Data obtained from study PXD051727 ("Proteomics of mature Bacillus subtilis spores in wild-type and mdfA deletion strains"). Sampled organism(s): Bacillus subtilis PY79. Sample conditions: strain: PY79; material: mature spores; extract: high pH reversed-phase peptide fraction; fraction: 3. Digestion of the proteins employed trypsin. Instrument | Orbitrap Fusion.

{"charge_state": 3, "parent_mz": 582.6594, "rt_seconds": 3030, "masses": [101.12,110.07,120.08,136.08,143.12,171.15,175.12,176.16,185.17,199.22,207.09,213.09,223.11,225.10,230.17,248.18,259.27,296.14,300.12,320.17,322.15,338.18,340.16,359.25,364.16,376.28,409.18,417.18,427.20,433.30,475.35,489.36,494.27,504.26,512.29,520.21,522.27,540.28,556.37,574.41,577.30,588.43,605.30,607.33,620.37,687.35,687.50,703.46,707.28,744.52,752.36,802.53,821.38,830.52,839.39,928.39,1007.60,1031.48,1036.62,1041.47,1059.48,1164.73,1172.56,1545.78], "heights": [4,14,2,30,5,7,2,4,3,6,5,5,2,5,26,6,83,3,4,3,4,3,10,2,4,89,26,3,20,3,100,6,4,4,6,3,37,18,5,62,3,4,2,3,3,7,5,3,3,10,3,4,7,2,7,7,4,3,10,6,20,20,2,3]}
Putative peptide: TTHSIPDSYGIVVK(tmt) (prob. 0.99)
Mods: a TMT 6/10/11-plex tag on K14
Calculated mass: 1744.9562 Da
Precursor error: +0.1 ppm
Intensity explained: 70%
Cleavages seen: 10 of 13
Protein: Ribonuclease J1 (rnjA, Q45493)
Species: Bacillus subtilis
Precursor neutral mass: 1744.956 Da
Ion assignments:
376.28 y(1)+
475.35 y(2)+
574.41 y(3)+
687.50 y(4)+
744.52 y(5)+
340.16 b(3)+
427.20 b(4)+
540.28 b(5)+
752.36 b(7)+
839.39 b(8)+
1059.48 b(10)+
1172.56 b(11)+
359.25 y(1)-NH3+
322.15 b(3)-H2O+
409.18 b(4)-H2O+
522.27 b(5)-H2O+
821.38 b(8)-H2O+
1041.47 b(10)-H2O+
512.29 a(5)+
1031.48 a(10)+
207.09 int(HS-H2O)
213.09 int(PD)
225.10 int(HS)
300.12 int(PDS)
320.17 int(HSI-H2O)
338.18 int(HSI)
520.21 int(PDSYG)
110.07 Imm-H
136.08 Imm-Y
230.17 cleaved tag